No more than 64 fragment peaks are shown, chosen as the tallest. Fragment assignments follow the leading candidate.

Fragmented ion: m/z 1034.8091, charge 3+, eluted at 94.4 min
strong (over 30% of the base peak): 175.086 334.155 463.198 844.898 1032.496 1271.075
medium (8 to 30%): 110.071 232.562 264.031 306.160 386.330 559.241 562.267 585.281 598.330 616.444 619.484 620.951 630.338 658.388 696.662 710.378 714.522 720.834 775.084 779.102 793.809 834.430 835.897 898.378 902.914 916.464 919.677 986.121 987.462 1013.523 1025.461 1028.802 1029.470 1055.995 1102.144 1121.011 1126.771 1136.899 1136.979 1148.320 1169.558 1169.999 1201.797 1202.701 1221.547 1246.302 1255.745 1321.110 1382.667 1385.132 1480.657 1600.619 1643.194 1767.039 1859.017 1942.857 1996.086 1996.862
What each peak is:
  658.39 y5
  1032.50 y9
  1169.56 y10
  585.28 y10^2+
  844.90 y15^2+
  987.46 y18^2+
  1056.00 y19^2+
  1221.55 y22^2+
  1271.08 y23^2+
  1385.13 y25^2+
  334.16 b2
  463.20 b3
  562.27 b4
  835.90 y15-H2O^2+
  306.16 a2
  1028.80 precursor-H2O^3+
  110.07 immonium H
Peptide: FWEVVSDEHGIDPTGTYHGDSDLQLER
Certainty: 90%
Chemical formula: C136H196N36O48; Calculated mass: 3101.4003 Da; Matched intensity: 41%; Bond coverage: 10 of 26; Source protein: Tubulin beta-1/beta-2 chain (TUBB1, P04690); Location: 20-46; Precursor neutral mass: 3101.405 Da; Order not shown by the fragments: F1-W2, S6-E8, G10-D12, P13-Y17, G19-D22, L23-R27

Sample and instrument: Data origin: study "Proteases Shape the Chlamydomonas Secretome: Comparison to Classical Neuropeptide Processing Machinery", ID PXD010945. The sample is from Chlamydomonas reinhardtii. Recorded for this sample: material: soluble secretome of mating gametes; extract: SDS-PAGE gel slice, tryptic digest. enzyme=trypsin. Instrument = Orbitrap Fusion.